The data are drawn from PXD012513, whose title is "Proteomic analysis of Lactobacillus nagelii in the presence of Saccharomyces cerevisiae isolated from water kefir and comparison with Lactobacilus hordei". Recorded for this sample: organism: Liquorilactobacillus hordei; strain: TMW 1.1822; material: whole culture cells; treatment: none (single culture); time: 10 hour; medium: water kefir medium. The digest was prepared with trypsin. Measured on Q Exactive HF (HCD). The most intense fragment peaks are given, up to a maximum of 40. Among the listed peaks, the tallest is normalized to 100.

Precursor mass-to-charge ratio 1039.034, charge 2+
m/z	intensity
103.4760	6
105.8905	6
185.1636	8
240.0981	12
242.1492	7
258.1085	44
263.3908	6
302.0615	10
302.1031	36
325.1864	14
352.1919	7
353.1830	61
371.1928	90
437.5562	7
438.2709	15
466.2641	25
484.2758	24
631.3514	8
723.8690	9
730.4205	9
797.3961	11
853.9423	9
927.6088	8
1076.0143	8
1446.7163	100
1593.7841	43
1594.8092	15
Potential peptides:
1. EQLIFPEIDFDDVNKVR (fairly confident)
Modifications: none | Chemical formula: C94H145N23O30 | Monoisotopic mass: 2076.0528 Da | Bonds covered: 5 of 16 | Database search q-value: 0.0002 | Protein match: Large ribosomal subunit protein uL5 (rplE, A0A3S6QMI5) | Location: 135-151 | Order not shown by the fragments: E1-Q2, P6-D11, D12-R17
Peak labels:
b2-H2O 240.0981
internal QL 242.1492
b2 258.1085
b3-H2O 353.1830
b3 371.1928
b4-H2O 466.2641
b4 484.2758
b5 631.3514
y12++ 723.8690
y6 730.4205
y13++ 797.3961
y14++ 853.9423
y12 1446.7163
y13 1593.7841